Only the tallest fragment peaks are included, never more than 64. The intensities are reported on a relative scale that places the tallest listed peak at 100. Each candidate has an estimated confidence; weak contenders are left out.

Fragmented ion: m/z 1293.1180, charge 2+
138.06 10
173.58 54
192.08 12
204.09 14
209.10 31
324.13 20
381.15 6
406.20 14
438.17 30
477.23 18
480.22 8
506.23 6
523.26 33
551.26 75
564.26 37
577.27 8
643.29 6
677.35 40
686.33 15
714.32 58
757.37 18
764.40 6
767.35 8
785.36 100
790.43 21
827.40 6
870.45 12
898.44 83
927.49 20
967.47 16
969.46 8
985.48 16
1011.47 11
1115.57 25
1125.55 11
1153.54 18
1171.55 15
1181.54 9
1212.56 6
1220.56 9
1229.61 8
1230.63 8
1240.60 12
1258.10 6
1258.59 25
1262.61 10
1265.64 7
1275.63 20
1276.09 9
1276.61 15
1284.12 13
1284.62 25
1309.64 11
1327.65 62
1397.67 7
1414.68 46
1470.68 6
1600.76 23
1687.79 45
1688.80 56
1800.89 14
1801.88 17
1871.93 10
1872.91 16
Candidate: AHDGGIYAISWSPDSTHLLSASGDK (almost certain)
Modifications: none
Formula: C113H169N31O39
Calculated mass: 2584.2194 Da
Precursor error: +0.8 ppm
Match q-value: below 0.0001
Protein: WD repeat-containing protein 1 (Wdr1, O88342)
Residues: 232-256
Organism: Mus musculus
Residues the ladder does not order: A1-H2, P13-D14, S15-T16, S22-K25
Labelled peaks:
b(2) 209.10
b(3) 324.13
b(4) 381.15
y(4) 406.20
b(5) 438.17
y(5) 477.23
a(6) 523.26
b(6) 551.26
y(6) 564.26
y(7) 677.35
a(7) 686.33
b(7) 714.32
a(8) 757.37
b(8)-H2O 767.35
b(8) 785.36
y(8) 790.43
a(9) 870.45
b(9) 898.44
y(9) 927.49
b(10)-H2O 967.47
b(10) 985.48
y(11) 1115.57
b(11)-H2O 1153.54
b(11) 1171.55
b(12) 1258.59
precursor-H2O++ 1284.12
precursor-NH3++ 1284.62
y(13)-H2O 1309.64
y(13) 1327.65
y(14)-NH3 1397.67
y(14) 1414.68
b(14) 1470.68
y(15) 1600.76
y(16) 1687.79
y(16) isotope 1688.80
y(17) 1800.89
y(17) isotope 1801.88
y(18) 1871.93

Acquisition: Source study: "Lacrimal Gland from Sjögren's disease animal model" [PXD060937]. Origin (species): Mus musculus. Sample details: material: lacrimal gland; strain: NOR/LtJ (NOD-derived); health: Sjögren's disease model (dry eye); time: 38 weeks of age; extract: urea lysate, S-Trap tryptic digest. Proteolysis: trypsin. Mass spectrometer Orbitrap Fusion ETD, fragmentation HCD.